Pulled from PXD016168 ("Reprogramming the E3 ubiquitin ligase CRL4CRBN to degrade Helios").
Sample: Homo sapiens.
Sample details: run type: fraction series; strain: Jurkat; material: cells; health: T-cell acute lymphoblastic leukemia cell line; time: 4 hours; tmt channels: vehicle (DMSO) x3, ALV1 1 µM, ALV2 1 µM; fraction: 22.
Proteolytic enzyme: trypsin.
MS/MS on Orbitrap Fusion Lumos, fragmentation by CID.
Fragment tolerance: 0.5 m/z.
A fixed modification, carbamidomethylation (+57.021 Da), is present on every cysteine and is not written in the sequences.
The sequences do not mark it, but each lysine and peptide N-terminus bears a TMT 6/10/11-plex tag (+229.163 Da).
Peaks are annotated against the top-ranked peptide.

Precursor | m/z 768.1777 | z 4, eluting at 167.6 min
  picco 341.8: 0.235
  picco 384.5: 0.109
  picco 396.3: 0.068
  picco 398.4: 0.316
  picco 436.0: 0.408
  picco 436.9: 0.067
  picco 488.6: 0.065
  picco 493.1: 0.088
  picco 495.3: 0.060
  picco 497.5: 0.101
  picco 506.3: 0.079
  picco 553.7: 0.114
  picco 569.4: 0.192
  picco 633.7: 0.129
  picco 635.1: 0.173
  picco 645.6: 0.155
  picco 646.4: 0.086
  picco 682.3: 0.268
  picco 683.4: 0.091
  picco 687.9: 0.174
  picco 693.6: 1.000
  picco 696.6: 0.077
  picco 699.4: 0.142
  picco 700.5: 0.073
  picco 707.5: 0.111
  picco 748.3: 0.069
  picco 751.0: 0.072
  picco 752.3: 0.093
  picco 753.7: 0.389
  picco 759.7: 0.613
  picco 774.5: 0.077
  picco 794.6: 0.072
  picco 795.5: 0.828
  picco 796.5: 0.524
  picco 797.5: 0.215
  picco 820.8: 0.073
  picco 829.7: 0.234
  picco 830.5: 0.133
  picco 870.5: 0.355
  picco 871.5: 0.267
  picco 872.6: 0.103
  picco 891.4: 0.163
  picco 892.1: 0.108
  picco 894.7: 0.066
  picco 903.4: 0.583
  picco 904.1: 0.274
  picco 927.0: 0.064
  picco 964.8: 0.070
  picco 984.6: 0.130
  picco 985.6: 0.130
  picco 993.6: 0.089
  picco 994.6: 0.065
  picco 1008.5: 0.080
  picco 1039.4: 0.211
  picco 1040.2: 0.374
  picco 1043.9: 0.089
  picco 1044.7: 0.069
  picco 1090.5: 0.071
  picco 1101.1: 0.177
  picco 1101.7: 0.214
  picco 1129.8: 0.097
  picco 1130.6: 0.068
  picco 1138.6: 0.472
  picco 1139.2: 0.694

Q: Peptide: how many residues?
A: It has 27 residues.

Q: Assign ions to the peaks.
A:
mz,ion
506.3,y4
870.5,y8
436.0,y8^2+
984.6,y9
633.7,y12^2+
891.4,y17^2+
1039.4,y20^2+
1138.6,y22^2+
569.4,b3
682.3,b4
341.8,b4^2+
795.5,b5
398.4,b5^2+
993.6,b7
497.5,b7^2+
1090.5,b8
645.6,b10^2+
829.7,b14^2+
903.4,b15^2+
1043.9,b18^2+
1101.1,b19^2+
683.4,b4 M+1
796.5,b5 M+1
994.6,b7 M+1

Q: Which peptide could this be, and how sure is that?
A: DSHLIPTPQAPSIAFPLANPPVAPHPR, probability 0.99

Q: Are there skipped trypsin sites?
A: No site was missed.

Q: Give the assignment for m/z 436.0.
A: That's y8^2+ at m/z 436.0, in other words the last 8 residues (PPVAPHPR), charge 2+.

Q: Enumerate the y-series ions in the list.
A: y4, y8, y9, y12, y17, y20 and y22.